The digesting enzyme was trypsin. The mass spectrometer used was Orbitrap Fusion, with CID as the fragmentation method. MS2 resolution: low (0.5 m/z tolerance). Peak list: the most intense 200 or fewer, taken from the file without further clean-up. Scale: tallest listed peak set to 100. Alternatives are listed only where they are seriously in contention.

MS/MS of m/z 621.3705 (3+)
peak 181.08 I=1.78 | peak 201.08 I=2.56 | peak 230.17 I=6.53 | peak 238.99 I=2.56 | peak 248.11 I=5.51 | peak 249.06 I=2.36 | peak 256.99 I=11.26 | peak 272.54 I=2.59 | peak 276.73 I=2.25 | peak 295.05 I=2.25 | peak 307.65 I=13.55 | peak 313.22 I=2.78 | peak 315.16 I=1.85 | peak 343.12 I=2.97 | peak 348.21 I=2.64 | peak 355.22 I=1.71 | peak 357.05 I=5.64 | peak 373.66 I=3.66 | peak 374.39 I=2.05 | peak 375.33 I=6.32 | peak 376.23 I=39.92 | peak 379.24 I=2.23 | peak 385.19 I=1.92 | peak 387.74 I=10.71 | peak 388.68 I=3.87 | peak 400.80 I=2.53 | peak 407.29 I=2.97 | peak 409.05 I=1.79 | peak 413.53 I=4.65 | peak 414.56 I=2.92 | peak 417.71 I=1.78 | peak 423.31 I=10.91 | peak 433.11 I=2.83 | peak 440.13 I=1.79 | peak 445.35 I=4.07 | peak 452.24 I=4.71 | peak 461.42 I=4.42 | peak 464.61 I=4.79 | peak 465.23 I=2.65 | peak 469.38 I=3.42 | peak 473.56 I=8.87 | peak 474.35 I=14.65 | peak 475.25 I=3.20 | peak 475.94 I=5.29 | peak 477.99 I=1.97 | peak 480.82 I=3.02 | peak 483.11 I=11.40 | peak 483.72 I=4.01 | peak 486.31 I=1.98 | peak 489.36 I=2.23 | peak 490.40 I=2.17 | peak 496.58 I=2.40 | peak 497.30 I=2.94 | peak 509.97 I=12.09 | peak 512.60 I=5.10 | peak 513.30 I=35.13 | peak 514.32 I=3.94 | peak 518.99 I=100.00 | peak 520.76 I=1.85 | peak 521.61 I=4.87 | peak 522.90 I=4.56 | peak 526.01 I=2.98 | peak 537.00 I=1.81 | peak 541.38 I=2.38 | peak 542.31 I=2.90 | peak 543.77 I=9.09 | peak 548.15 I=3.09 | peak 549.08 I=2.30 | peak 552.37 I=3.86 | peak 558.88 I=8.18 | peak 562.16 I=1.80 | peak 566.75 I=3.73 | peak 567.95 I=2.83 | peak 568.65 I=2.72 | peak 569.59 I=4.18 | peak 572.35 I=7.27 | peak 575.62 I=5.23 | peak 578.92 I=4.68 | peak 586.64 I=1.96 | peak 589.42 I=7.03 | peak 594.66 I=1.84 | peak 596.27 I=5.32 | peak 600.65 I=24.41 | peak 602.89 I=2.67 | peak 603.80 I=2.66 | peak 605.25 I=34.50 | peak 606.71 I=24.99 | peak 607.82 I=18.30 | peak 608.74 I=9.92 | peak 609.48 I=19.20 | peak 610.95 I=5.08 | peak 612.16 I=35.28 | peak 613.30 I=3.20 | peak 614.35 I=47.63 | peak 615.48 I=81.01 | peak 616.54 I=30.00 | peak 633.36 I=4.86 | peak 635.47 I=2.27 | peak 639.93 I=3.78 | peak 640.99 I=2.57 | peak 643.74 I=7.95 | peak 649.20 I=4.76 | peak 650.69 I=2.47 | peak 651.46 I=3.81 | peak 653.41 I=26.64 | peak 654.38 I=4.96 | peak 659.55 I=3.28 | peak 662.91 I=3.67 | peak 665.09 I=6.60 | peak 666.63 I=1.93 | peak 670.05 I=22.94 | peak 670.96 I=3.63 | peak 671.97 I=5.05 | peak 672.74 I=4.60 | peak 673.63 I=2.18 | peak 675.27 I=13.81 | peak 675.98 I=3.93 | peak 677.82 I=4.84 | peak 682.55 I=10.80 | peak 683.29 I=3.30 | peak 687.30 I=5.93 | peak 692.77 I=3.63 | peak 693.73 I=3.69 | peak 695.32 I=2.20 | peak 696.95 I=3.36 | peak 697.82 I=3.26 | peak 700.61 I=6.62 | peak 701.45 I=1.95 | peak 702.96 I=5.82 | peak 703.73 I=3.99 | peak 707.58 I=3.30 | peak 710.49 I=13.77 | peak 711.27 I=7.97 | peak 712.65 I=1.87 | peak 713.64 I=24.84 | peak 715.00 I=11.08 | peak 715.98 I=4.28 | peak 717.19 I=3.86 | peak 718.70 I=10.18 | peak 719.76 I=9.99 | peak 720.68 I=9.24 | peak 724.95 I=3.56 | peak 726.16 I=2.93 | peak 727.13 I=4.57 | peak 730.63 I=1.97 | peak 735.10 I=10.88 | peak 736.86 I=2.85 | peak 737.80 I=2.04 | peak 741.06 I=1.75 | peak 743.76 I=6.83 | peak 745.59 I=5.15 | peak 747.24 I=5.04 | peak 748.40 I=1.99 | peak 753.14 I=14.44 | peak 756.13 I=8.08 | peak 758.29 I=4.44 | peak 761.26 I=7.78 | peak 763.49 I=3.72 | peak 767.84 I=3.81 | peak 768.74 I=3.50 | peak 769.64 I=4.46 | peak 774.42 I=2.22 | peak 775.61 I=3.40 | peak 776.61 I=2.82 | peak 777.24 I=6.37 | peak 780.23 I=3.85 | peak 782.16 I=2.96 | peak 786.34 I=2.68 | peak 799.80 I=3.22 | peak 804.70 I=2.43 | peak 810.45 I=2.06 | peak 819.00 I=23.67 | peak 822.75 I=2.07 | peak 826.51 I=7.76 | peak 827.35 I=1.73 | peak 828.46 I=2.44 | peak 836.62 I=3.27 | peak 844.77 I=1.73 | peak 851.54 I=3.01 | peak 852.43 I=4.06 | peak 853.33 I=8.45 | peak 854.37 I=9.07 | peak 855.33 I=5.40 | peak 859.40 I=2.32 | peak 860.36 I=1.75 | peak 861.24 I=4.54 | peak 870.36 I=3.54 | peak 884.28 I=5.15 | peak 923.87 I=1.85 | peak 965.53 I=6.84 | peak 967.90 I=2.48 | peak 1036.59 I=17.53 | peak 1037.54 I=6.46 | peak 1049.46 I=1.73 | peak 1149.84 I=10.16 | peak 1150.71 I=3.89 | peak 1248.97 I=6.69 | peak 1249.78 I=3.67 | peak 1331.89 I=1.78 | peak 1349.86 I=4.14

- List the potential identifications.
  [TMT6plex]-FLYPTNALVTHK[TMT6plex], probability 99%

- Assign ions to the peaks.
  307.65 (y3(2+)); 376.23 (y1); 474.35 (b6-H2O(2+)); 483.11 (b6(2+)); 509.97 (b7-H2O(2+)); 513.30 (y2); 514.32 (y2 M+1); 518.99 (b7(2+)); 605.25 (y9(2+)); 614.35 (y3); 615.48 (p-H2O(3+)); 653.41 (b3); 654.38 (b3 M+1); 675.27 (b10(2+)); 735.10 (b11-H2O(2+) or y11-NH3(2+)); 826.51 (y5); 827.35 (y5 M+1); 851.54 (b5); 965.53 (b6); 1036.59 (b7); 1037.54 (b7 M+1); 1349.86 (b10)

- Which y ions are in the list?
  y1, y2, y3, y5 and y9.

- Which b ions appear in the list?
  b3, b5, b6, b7 and b10.